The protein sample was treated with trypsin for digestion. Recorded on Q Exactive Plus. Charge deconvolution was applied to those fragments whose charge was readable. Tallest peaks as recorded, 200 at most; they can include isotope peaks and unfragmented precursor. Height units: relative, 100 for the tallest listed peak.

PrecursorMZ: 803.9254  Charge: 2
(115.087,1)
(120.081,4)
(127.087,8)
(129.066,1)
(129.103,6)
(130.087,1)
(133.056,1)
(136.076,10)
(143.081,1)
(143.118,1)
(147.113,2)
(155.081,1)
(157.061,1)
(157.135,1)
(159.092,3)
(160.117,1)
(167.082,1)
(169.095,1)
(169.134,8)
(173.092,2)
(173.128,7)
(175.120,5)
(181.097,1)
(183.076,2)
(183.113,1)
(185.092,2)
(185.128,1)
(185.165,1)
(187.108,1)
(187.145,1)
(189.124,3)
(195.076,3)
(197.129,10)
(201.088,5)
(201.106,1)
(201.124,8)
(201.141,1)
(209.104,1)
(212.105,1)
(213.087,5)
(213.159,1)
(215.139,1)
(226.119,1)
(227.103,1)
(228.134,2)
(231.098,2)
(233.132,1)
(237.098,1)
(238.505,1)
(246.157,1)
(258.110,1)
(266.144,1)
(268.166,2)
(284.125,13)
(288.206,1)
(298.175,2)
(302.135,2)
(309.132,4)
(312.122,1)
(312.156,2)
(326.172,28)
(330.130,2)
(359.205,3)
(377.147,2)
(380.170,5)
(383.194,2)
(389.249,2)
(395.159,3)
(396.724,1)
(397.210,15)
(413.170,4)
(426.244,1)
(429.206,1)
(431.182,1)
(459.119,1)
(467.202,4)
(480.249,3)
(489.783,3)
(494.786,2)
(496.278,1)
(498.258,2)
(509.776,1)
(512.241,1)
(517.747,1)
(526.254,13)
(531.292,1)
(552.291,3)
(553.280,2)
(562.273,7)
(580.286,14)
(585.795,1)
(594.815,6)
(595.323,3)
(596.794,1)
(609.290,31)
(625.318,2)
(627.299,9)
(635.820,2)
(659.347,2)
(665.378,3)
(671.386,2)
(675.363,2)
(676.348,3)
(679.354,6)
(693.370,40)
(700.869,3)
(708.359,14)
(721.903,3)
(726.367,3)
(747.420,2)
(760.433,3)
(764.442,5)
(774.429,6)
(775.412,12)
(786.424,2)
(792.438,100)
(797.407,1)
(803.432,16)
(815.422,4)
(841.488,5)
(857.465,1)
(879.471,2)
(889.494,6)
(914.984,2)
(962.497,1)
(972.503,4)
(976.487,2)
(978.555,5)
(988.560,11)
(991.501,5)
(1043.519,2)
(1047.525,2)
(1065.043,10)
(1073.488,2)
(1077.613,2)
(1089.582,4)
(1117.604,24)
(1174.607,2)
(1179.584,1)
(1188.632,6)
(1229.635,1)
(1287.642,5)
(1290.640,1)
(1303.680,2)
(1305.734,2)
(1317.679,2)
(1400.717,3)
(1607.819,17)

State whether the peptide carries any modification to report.
No, none.

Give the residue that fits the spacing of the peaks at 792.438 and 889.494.
The step is 97.056; proline (P) has residue mass 97.053 and matches it.

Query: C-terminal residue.
Residue: alanine (A).

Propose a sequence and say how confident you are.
{"GNHASLIVPVEAETVA": "99%"}

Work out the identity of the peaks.
int. VP-28 169.134
int. EA-28 173.092
int. SL-28 173.128
int. EA-18 183.076
int. SL-18 183.113
int. IV-28 185.165
y(2) 189.124
int. VP 197.129
int. EA 201.088
int. SL 201.124
int. HA 209.104
int. ET-18 213.087
int. IV 213.159
int. ET 231.098
int. AET-18 284.125
int. AET 302.135
b(3) 309.132
int. EAE-18 312.122
int. PVE 326.172
int. EAE 330.130
b(4) 380.170
b(8)^2+ 396.724
int. PVEA 397.210
int. EAET 431.182
b(5) 467.202
b(10)^2+ 494.786
int. PVEAE 526.254
a(6) 552.291
b(6)-18 562.273
b(6) 580.286
int. PVEAET 627.299
b(13)^2+ 659.347
a(7) 665.378
b(7)-18 675.363
b(7)-17 676.348
b(7) 693.370
b(14)-18^2+ 700.869
a(8) 764.442
b(8)-18 774.429
y(15)^2+ 775.412
b(8) 792.438
y(8)-18 797.407
y(8) 815.422
b(9) 889.494
b(10) 988.560
b(11) 1117.604
b(12) 1188.632
b(13) 1317.679
b(14)-18 1400.717

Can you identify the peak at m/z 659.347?
At m/z 659.347 the ion is b(13)^2+, which denotes the first 13 residues (GNHASLIVPVEAE), charge 2+.

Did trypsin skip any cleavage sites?
No missed sites.